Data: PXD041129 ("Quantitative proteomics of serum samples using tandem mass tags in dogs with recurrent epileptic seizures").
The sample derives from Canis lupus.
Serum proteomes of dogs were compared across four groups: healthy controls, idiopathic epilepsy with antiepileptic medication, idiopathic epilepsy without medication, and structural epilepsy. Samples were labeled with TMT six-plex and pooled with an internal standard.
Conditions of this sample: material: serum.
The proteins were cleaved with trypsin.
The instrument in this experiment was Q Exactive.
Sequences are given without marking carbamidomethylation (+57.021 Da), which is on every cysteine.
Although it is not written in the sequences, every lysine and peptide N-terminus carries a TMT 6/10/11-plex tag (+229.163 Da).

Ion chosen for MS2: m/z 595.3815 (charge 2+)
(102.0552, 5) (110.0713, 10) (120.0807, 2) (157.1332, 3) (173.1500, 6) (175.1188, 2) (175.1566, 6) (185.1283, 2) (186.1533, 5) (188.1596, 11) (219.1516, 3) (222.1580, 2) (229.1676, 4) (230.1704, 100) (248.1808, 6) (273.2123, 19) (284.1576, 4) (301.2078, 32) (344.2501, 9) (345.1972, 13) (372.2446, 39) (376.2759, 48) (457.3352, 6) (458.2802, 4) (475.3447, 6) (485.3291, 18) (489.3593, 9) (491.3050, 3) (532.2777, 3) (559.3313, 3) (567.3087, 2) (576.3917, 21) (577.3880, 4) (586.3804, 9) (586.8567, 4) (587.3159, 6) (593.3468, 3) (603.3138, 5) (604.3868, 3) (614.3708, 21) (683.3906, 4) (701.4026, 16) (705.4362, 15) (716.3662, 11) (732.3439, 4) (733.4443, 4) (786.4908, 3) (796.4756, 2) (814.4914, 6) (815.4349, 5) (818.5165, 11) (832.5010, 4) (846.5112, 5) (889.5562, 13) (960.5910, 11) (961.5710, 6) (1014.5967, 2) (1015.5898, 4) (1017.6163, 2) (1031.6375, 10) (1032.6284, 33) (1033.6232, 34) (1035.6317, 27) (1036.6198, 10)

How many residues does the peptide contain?
It contains 7 residues.

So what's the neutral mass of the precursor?
First m/z − 1.00728, then × 2: 1188.748 Da.

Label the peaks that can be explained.
376.28 (y1), 489.36 (y2), 576.39 (y3), 705.44 (y4), 818.52 (y5), 889.56 (y6), 301.21 (b1), 372.24 (b2), 485.33 (b3), 614.37 (b4), 701.40 (b5), 814.49 (b6), 683.39 (b5-H2O), 796.48 (b6-H2O), 273.21 (a1), 344.25 (a2), 457.34 (a3), 786.49 (a6), 586.38 (p-H2O++), 157.13 (internal-AI-CO), 185.13 (internal-AI), 102.06 (E immonium), 230.17 (cleaved tag)

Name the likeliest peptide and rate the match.
AAIESIK
Confidence: secure, 99%

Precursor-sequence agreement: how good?
Theoretical m/z = 595.3815, thus error = +0.1 ppm.

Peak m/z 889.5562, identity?
m/z 889.5562 is due to y6, that is, the last 6 residues (AIESIK), charge 1+.

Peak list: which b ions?
b1, b2, b3, b4, b5 and b6.